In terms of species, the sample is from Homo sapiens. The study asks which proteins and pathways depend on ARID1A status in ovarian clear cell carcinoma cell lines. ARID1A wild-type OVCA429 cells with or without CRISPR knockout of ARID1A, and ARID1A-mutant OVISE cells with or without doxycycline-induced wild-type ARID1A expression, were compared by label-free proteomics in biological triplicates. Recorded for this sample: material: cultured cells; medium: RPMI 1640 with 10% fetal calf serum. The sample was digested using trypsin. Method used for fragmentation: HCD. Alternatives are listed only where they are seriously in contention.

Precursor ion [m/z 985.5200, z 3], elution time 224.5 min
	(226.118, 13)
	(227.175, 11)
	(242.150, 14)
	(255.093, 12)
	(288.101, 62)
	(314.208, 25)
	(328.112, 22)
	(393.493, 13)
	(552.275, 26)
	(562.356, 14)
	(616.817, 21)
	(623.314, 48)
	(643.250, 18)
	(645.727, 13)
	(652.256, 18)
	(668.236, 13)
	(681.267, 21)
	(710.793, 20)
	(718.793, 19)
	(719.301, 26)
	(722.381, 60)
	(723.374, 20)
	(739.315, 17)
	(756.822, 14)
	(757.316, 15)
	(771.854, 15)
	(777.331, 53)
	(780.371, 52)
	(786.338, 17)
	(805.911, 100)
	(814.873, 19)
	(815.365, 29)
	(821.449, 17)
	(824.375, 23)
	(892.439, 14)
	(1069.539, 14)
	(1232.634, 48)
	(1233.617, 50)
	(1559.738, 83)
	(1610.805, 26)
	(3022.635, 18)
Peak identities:
552.28 y4
623.31 y5
722.38 y6
821.45 y7
1232.63 y11
616.82 y11^2
1559.74 y14
780.37 y14^2
314.21 b3
771.85 y14-17^2
328.11 int PDD
Best hit: TVLLSLQALLAAAEPDDPQDAVVANQYK at M+1
Confidence: 0.90
Next best: nothing close
Modifications: none
Formula: C131H213N33O44
Intensity explained: 37%
Backbone bonds with an ion: 7 of 27
Source protein: Ubiquitin-conjugating enzyme E2 K (UBE2K, P61086)
Taxon: Homo sapiens
Residues whose order the peaks leave open: T1-L3, L4-E14, P15-D17, P18-A21, N25-K28